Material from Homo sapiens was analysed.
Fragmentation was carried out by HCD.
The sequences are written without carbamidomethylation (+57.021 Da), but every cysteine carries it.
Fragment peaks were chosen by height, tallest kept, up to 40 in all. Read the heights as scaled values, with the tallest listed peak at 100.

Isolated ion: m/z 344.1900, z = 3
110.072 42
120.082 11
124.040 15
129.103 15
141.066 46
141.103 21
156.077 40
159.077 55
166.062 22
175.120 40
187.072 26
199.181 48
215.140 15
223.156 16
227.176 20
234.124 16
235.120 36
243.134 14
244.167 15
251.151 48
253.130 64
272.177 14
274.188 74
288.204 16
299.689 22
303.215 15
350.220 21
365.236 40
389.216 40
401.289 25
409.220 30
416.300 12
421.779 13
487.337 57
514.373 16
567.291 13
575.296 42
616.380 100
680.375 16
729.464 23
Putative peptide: VN[Deamidated]SIEAQLR
Chance of being right: 40%
Alternative assignments: VNSIEAQ[Deamidated]LR, 10%; another sequence or form, 50%
Observed mass: 1029.548 Da
Peak annotations (best match): 175.120 y1 | 288.204 y2